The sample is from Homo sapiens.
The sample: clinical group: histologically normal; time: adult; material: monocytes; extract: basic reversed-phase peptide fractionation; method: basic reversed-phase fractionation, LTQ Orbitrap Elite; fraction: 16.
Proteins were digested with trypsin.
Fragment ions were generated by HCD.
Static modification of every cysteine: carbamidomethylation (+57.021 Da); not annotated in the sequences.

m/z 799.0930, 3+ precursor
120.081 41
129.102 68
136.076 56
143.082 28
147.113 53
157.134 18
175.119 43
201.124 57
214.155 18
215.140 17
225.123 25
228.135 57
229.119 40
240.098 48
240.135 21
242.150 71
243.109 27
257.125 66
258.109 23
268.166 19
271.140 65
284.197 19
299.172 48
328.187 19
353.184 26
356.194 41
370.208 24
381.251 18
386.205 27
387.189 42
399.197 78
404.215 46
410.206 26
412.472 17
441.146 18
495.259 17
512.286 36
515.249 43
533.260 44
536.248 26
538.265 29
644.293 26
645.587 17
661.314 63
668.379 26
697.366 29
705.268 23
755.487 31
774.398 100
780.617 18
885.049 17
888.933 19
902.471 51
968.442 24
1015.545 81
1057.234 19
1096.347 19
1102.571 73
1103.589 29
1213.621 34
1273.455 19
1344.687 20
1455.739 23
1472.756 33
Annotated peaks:
y1-H2O: 129.102
b1: 143.082
y1: 147.113
internal SL: 201.124
internal QL-CO: 214.155
internal QE-H2O: 240.098
internal QL: 242.150
internal QN: 243.109
internal QQ: 257.125
internal QE: 258.109
b2: 271.140
internal GLL: 284.197
internal LQG: 299.172
internal LQN: 356.194
internal QQL: 370.208
y3-H2O: 386.205
y3-NH3: 387.189
b3: 399.197
y3: 404.215
b4-NH3: 495.259
b4: 512.286
y4-H2O: 515.249
y4: 533.260
y5-NH3: 644.293
y5: 661.314
b6: 697.366
y6: 774.398
y7: 902.471
y8: 1015.545
y9: 1102.571
y10-NH3: 1213.621
y11: 1344.687
y12: 1472.756
Leading candidate: [Carbamyl]-VQQLQGLLQNQSLQLQEQEK
Assignment confidence: 0.99
Intensity explained: 65%
Protein's organism: Homo sapiens
Measured neutral mass: 2394.257 Da